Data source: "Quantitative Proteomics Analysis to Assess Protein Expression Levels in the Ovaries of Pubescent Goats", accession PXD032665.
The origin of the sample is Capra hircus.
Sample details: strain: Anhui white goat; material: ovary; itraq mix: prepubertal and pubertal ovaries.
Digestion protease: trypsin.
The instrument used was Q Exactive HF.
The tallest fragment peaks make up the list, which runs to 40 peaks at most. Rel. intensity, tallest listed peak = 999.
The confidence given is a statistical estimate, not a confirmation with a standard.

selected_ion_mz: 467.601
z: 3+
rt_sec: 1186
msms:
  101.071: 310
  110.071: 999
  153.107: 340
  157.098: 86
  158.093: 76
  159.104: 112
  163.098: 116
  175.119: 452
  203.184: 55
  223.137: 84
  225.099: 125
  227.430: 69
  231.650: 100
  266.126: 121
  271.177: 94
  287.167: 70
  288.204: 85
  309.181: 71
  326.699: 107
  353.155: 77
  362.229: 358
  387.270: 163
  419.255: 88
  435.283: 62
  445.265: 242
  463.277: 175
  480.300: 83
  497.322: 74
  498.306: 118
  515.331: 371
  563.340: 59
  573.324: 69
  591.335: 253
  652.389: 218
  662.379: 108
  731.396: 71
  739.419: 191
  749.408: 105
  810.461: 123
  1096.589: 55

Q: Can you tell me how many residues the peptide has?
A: It has 10 residues.

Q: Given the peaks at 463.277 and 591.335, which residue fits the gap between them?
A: The gap amounts to 128.058; the matching residue is glutamine (Q) at residue mass 128.059.

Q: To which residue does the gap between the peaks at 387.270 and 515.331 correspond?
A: The spacing of 128.061 matches glutamine (Q), whose residue mass is 128.059.

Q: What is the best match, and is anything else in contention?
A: {"(+304.21)-GTQASHQVLR": 0.99}

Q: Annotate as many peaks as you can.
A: 101.071: immonium Q, 110.071: immonium H, 158.093: y1-17, 175.119: y1, 225.099: int. SH, 266.126: int. HQ, 271.177: y2-17, 288.204: y2, 326.699: y5^2+, 353.155: int. SHQ, 362.229: b1, 387.270: y3, 435.283: a2, 445.265: b2-18, 463.277: b2, 497.322: y4-18, 498.306: y4-17, 515.331: y4, 563.340: a3, 573.324: b3-18, 591.335: b3, 652.389: y5, 662.379: b4, 731.396: b5-18, 739.419: y6, 749.408: b5, 810.461: y7, 1096.589: b8-17

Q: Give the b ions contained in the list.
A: b1, b2, b3, b4 and b5.